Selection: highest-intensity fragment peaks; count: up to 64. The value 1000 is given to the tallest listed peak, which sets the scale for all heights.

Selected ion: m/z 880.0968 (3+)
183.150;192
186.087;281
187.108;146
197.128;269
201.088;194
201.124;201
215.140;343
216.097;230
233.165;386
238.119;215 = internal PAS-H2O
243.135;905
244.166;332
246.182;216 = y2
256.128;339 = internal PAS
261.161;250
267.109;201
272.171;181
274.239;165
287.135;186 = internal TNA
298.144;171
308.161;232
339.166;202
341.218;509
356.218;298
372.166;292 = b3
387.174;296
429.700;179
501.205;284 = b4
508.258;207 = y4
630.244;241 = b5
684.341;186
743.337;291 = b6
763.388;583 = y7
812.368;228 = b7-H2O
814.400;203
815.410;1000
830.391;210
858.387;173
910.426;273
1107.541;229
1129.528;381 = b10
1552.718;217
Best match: AYHEQ(+0.98)LSVAEITNAAFEPASMMVK
Confidence: highly likely, 90%
Monoisotopic mass: 2637.2455 Da
Precursor mass error: +8.7 ppm
Matched intensity: 29%
Bond coverage: 8 of 23
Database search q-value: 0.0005
Stretches of unproven order: A1-H3, S7-E10, I11-E17, P18-S20, V23-K24

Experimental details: Source species: Chlamydomonas reinhardtii. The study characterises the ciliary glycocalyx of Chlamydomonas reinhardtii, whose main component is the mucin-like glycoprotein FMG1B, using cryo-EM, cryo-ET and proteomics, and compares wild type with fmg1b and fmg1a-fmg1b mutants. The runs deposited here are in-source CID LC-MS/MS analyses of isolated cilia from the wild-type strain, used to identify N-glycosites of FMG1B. The sample: strain: M32; genotype: wild type; material: isolated cilia. Protease for the digest: trypsin. Fragmentation: HCD; instrument: Q Exactive HF.